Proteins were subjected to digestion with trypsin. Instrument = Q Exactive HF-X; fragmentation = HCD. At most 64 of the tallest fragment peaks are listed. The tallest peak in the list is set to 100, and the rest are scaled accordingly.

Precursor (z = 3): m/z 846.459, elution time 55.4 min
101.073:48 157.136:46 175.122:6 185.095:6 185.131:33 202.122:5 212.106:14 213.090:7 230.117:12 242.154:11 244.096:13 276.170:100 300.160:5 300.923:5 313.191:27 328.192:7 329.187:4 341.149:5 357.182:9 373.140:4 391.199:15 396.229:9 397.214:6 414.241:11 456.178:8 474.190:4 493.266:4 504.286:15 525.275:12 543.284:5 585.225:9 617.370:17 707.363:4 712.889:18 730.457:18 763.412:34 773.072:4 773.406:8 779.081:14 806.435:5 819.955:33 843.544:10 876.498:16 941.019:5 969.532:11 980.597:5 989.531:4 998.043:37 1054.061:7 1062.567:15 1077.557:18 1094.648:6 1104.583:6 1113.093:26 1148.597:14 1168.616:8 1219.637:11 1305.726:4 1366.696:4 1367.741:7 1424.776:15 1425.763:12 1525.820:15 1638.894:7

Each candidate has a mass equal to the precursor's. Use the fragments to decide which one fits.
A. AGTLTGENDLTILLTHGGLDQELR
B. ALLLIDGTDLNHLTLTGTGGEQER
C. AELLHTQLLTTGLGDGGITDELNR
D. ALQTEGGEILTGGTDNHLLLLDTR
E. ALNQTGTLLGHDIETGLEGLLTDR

Candidate D. Compare the matched b and y ions: 3 for A, 2 for B, 2 for C, 26 for D and 6 for E.

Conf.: 99%
Labelled peaks:
101.073  imm. Q
157.136  a2
175.122  y1
185.131  b2
202.122  QT-CO internal
212.106  QT-H2O internal
230.117  QT internal
242.154  LQ internal
244.096  EGG internal
276.170  y2
300.160  GEI internal
313.191  b3
329.187  LTGG internal
357.182  GGEI internal
373.140  EGGE internal
391.199  y3
396.229  b4-H2O
397.214  b4-NH3
414.241  b4
504.286  y4
525.275  b5-H2O
543.284  b5
617.370  y5
712.889  y13++
730.457  y6
763.412  y14++
819.955  y15++
843.544  y7
876.498  y16++
941.019  y17++
969.532  y18++
980.597  y8
989.531  y19-NH3++
998.043  y19++
1054.061  y20-NH3++
1062.567  y20++
1094.648  y9
1104.583  y21-NH3++
1113.093  y21++
1168.616  y22-NH3++
1367.741  y12
1424.776  y13
1525.820  y14
1638.894  y15
Probable second peptide in the scan: VDIFAAGDVVDVTGTSK, 2+, precursor 847.45. Ions: b3 328.192, y5 493.266, y7 707.363, y8 806.435, y11 1077.557, y12 1148.597, y13 1219.637, y14 1366.696